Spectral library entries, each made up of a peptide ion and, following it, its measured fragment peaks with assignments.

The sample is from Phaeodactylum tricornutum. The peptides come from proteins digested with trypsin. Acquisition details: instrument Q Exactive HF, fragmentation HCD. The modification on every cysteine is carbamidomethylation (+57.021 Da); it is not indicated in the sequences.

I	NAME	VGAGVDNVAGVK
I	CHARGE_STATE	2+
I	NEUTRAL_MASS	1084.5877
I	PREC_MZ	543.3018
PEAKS
100.076:18.7%
101.071:7.6%
110.060:8.3%
120.081:6.8%
124.039:25.7%
127.087:8.4%
129.066:7.9%
129.102:41.6% a2+
130.086:7.1% y1-NH3+
141.066:13.8%
145.097:27.2%
147.113:14.9% y1+
155.081:19.1%
157.097:67.4% b2+
158.092:6.2%
159.076:5.7%
169.060:6.3%
173.092:9.7%
175.120:14.4%
183.112:10.2%
186.087:8.1% internal-GAG
188.038:14.0%
198.088:3.1%
205.065:14.5%
212.103:31.6%
215.113:9.2%
228.133:9.7% b3+
230.077:7.0%
230.113:7.4%
232.140:10.7%
234.124:6.8%
257.161:15.5% a4+
285.156:16.2% b4+
302.178:6.5%
303.203:20.2% y3+
329.145:7.4% internal-VDN
356.228:6.3% y4-H2O+
362.182:3.4%
374.239:26.0% y4+
395.695:9.8%
401.186:3.1%
412.184:3.7%
424.207:8.8%
436.231:100.0%
436.300:3.2%
440.174:3.5%
457.203:6.6%
473.307:7.3% y5+
511.251:3.2%
534.230:3.2%
551.258:72.3%
556.275:3.1%
587.352:13.3% y6+
596.270:7.9% b7-NH3+
650.324:16.4%
702.378:42.6% y7+
707.347:84.1%
790.378:9.9%
801.446:7.9% y8+
820.380:3.7%
847.403:36.6%
858.469:26.2% y9+
911.403:3.2%
986.525:24.5% y11+
$$$$
Certainty: very strong, 99%

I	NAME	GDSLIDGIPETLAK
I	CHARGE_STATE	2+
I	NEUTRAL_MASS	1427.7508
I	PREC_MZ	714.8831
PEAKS
101.071:14.5%
102.055:9.0% immonium E
110.072:9.4%
120.081:45.9%
123.080:7.1%
129.103:47.8% y1-H2O+
130.086:13.0% y1-NH3+
133.060:8.2%
136.076:100.0%
147.112:39.5% y1+
158.093:9.6%
159.092:13.4%
167.081:45.4%
173.055:12.9% b2+
173.092:7.9%
173.128:40.7%
175.119:52.9%
183.149:8.3%
199.180:7.8%
201.124:25.3% y2-NH3+
211.144:9.5%
215.138:9.4%
218.149:10.3% y2+
227.102:10.7%
235.144:41.3%
242.076:31.1% b3-H2O+
244.165:12.6%
260.087:61.7% b3+
270.109:8.8%
277.085:8.5%
280.164:27.6%
286.140:11.1% internal-IDG
295.149:6.8%
302.180:11.7%
310.139:30.2% internal-PET-H2O
327.165:44.1%
328.151:43.8% internal-PET
330.166:7.1%
345.177:26.6% a4+
346.174:7.4%
355.163:46.9% b4-H2O+
358.218:7.0%
373.170:10.9% b4+
392.244:7.6%
423.226:13.1%
427.220:11.9%
432.281:14.6% y4+
441.234:26.8% internal-IPET
488.160:10.1%
512.278:10.3%
540.303:12.9%
607.792:9.2%
631.395:26.3%
658.378:97.9% y6+
783.459:62.4%
828.480:14.6% y8+
842.412:10.0%
858.521:57.1%
943.508:35.1% y9+
957.590:9.2%
965.551:14.1%
1056.595:22.9% y10+
1086.615:8.2%
1169.653:9.4%
$$$$
Certainty: very strong, 99%

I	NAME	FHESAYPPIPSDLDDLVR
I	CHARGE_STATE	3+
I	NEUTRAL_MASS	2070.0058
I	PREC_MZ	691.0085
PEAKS
102.056:6.7% immonium E
110.072:9.9% immonium H
120.081:43.3% immonium F
129.102:18.8%
130.087:9.9%
136.076:48.4% immonium Y
147.112:16.7%
157.098:8.2%
171.076:6.7%
175.119:38.6% y1+
183.149:20.5%
185.057:9.6%
185.164:7.2%
187.107:6.5%
200.138:10.6%
201.123:11.0% internal-DL-CO
216.098:7.3%
229.118:26.0% internal-DL
230.077:46.6%
285.134:19.5% b2+
300.118:10.8% internal-PSD
302.204:15.5%
307.163:7.1%
322.185:7.2%
327.092:9.4%
344.119:30.1%
387.271:22.0% y3+
414.177:6.8% b3+
416.685:10.1% b7++
452.263:7.7%
457.210:7.9%
489.280:9.3%
502.297:26.6% y4+
515.264:25.7% y9++
516.257:10.0%
532.287:18.0%
549.314:97.2%
554.235:8.4% b5-H2O+
572.247:20.3% b5+
602.361:6.2%
613.313:68.5%
615.306:7.4%
617.324:10.5% y5+
619.394:6.9%
707.314:19.7% a6+
717.289:8.0%
718.896:6.8%
719.416:26.5%
730.404:26.4% y6+
735.309:91.0% b6+
750.903:8.8%
774.951:31.8%
775.457:33.2%
807.439:6.1%
830.474:18.8%
831.480:19.2%
833.491:7.9%
834.474:15.2%
845.430:11.2% y7+
932.469:35.3% y8+
1029.523:100.0% y9+
1031.518:9.4%
1343.687:7.6%
1832.595:6.1%
$$$$
Certainty: very strong, 99%

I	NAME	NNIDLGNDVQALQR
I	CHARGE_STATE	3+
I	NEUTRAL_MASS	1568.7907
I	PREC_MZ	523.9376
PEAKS
101.071:18.4% immonium Q
102.056:7.9%
116.071:5.7%
120.081:100.0%
129.102:48.2%
130.087:20.4%
136.076:62.0%
141.102:7.3%
143.118:6.5%
145.098:6.5%
147.113:28.7%
155.081:6.7%
158.093:8.8% y1-NH3+
167.082:5.6%
169.134:5.9%
175.119:69.7% y1+
183.151:12.0%
184.071:5.8%
185.165:25.0%
187.144:8.4%
197.129:7.4%
201.124:22.4%
211.108:14.6%
212.067:7.8% b2-NH3+
212.104:16.4%
213.160:19.0%
215.139:5.8%
228.135:5.7%
229.093:33.7% b2+
229.117:6.9%
232.141:8.6%
233.165:64.9%
234.146:16.3%
244.129:6.1%
244.166:5.7%
249.158:6.5%
261.160:23.7%
287.097:7.0% internal-GND
299.175:6.2% internal-VQA
302.200:12.6%
303.179:15.2% y2+
325.149:6.2% b3-NH3+
338.183:6.4%
345.179:5.8%
363.186:6.3%
416.262:17.0% y3+
440.180:6.9% b4-NH3+
457.206:16.9% b4+
478.212:17.9%
487.300:42.9% y4+
490.263:6.5%
515.208:5.6%
577.280:22.9%
591.310:6.5%
597.346:7.7%
598.332:16.6% y5-NH3+
615.358:79.7% y5+
662.344:14.3%
690.363:21.2%
714.422:6.7% y6+
719.439:8.8%
769.438:7.0%
789.439:35.0%
875.528:7.3%
$$$$
Certainty: very strong, 99%